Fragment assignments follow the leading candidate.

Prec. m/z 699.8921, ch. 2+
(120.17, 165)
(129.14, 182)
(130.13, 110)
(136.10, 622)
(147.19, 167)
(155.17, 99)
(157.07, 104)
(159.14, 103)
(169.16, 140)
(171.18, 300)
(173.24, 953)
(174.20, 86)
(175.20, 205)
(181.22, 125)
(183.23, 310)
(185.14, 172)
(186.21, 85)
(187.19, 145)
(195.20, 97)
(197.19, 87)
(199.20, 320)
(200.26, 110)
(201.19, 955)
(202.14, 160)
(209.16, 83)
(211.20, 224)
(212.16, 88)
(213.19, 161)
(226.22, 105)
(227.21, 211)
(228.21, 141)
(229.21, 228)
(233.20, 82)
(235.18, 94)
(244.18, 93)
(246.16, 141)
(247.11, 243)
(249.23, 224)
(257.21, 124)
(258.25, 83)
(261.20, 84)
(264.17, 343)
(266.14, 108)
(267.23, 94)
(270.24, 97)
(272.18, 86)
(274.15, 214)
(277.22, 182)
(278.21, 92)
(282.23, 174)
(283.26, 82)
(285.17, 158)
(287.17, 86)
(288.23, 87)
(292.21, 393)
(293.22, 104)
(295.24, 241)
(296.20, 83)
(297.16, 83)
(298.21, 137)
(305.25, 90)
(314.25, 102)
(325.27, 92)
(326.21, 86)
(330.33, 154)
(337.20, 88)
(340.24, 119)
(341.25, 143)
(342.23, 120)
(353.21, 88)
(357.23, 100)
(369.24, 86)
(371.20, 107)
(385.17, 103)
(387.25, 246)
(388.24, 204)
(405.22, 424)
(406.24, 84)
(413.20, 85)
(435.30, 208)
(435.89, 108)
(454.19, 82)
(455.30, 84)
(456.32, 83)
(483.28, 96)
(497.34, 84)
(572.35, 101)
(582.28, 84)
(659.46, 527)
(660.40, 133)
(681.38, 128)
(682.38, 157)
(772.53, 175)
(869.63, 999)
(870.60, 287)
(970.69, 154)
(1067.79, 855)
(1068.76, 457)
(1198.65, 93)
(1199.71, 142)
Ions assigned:
| m/z | ion |
|---|---|
| 173.24 | a2 |
| 175.20 | y1 |
| 183.23 | b2-H2O |
| 201.19 | b2 |
| 270.24 | y2-H2O |
| 288.23 | y2 |
| 314.25 | b3-H2O |
| 330.33 | y6²⁺ |
| 387.25 | y3 |
| 435.30 | y8²⁺ |
| 497.34 | y4-H2O |
| 572.35 | y5 |
| 659.46 | y6 |
| 660.40 | y6 13C |
| 772.53 | y7 |
| 869.63 | y8 |
| 870.60 | y8 13C |
| 970.69 | y9 |
| 1067.79 | y10 |
| 1068.76 | y10 13C |
| 1198.65 | y11 |
Call: TVMPTPISGQVIR
How sure: firm, 99%
Modified residues: none | Monoisotopic mass: 1397.7701 Da | Mass error: -0.3 ppm | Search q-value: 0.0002 | Protein: limulus clotting factor C (LOC724971, A0A7M7L405) | Precursor neutral mass: 1397.770 Da

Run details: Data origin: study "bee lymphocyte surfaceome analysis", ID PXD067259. The sample was taken from Apis mellifera. Recorded for this sample: material: hemocytes; extract: cell-surface tryptic shaving peptides. The protease here was trypsin. Fragmentation: HCD; instrument: Orbitrap Exploris 240. Fragment m/z values are accurate only to about 0.5.